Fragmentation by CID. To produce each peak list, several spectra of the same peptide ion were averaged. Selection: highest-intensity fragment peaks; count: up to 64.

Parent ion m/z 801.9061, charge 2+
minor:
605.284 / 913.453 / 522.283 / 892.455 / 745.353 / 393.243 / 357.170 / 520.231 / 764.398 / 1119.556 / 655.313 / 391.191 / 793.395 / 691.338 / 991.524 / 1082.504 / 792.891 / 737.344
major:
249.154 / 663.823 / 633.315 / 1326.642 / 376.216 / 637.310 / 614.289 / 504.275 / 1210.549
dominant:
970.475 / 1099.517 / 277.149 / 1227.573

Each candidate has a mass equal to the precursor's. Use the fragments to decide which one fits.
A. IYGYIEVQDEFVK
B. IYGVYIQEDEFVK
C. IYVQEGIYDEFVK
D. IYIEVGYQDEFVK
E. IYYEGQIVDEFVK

IYVQEGIYDEFVK (C). Looking at matched b and y ions, we get 8 for A, 9 for B, 16 for C, 8 for D and 8 for E.

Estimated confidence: very strong
Assigned peaks: {"393.243": "y3+ +FVK", "522.283": "y4+ +E", "637.310": "y5+ +D", "913.453": "y7+ +IY", "970.475": "y8+ +G", "1099.517": "y9+ +E", "1227.573": "y10+ +Q", "614.289": "y10++", "1326.642": "y11+ +V", "663.823": "y11++", "745.353": "y12++ +Y", "277.149": "b2+ +IY", "376.216": "b3+ +V", "504.275": "b4+ +Q", "633.315": "b5+ +E", "1210.549": "b10+", "605.284": "y10-H2O++", "655.313": "y11-NH3++", "249.154": "a2+", "792.891": "p-H2O++", "357.170": "int(VQE)", "391.191": "int(YVQ)", "520.231": "int(YVQE)", "793.395": "p-H2O++ 13C"}